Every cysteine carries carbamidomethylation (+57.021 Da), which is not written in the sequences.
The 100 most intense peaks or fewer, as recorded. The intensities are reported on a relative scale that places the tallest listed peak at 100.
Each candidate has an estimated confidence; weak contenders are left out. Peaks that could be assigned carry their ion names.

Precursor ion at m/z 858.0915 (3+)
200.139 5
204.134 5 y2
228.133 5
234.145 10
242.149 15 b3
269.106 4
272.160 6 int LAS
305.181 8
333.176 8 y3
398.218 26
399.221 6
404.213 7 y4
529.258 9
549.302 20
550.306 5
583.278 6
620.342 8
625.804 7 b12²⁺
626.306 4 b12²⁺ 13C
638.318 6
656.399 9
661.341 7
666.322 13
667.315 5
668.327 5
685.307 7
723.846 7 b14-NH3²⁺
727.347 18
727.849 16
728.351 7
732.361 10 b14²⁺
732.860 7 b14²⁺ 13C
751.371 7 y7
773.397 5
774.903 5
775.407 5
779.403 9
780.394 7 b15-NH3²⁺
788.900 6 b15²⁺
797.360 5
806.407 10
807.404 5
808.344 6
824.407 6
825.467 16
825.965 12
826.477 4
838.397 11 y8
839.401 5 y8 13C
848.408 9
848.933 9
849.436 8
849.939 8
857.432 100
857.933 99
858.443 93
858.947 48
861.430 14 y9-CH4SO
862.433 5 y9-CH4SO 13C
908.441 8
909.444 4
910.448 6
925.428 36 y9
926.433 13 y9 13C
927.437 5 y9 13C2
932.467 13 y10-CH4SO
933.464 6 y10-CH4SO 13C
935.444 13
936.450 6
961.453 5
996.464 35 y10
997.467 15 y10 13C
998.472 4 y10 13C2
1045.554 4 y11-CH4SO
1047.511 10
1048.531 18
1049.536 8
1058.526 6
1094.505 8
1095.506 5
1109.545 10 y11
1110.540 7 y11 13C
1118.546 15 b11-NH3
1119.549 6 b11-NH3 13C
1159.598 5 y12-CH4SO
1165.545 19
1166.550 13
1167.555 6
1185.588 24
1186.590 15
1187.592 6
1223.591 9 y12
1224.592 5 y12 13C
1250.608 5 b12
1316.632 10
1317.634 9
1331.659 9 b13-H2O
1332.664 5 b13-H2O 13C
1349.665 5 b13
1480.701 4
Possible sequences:
- GIALDGHLKDDDVNLASSTM(+15.99)VAEGK - 99%
Theoretical neutral mass: 2571.2486 Da; Bond coverage: 11 of 24; Taxon: Nasonia vitripennis

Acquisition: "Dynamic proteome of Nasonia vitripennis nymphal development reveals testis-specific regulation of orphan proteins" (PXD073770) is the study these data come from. The origin of the sample is Nasonia vitripennis. Cleaved with trypsin. The instrument was Q Exactive HF.